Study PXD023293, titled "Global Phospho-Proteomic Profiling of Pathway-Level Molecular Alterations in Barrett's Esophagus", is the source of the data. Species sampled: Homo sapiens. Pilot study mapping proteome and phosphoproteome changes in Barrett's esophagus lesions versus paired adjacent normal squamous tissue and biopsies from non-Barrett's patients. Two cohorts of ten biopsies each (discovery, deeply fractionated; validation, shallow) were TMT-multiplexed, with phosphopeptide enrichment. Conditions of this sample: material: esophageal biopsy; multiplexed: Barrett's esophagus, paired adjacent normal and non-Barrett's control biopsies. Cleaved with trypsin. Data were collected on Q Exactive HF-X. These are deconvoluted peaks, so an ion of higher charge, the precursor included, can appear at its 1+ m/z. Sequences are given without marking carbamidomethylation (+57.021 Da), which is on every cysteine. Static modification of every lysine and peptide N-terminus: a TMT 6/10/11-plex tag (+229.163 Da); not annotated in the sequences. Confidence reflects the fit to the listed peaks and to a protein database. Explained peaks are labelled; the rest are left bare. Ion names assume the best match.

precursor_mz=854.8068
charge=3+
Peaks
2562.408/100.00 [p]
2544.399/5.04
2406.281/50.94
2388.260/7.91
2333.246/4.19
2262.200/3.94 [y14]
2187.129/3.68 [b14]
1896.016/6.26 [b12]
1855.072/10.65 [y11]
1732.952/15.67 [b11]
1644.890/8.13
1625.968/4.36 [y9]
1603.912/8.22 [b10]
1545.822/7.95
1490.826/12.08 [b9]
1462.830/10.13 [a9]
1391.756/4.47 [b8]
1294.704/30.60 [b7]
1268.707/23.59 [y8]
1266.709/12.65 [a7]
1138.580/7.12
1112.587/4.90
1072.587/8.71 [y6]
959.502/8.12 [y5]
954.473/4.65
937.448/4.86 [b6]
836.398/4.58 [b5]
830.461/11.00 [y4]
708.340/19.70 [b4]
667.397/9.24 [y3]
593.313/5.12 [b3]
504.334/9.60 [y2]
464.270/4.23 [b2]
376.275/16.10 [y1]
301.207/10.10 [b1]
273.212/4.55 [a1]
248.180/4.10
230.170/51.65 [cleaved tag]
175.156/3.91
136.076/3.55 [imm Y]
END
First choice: AYEDQTKPVLEYYQK
Match confidence: very strong
Other possibilities: none
Molecular formula: C110[13C]12H187N22[15N]3O34
Calculated monoisotopic mass: 2561.3986 Da
Error: -0.0 ppm
Explained intensity: 79%
Cleavages seen: 14 of 14
Source protein: GTP:AMP phosphotransferase AK3, mitochondrial (AK3, Q9UIJ7)
Residues: 175-189
Measured neutral mass: 2561.399 Da
Stretches of unproven order: none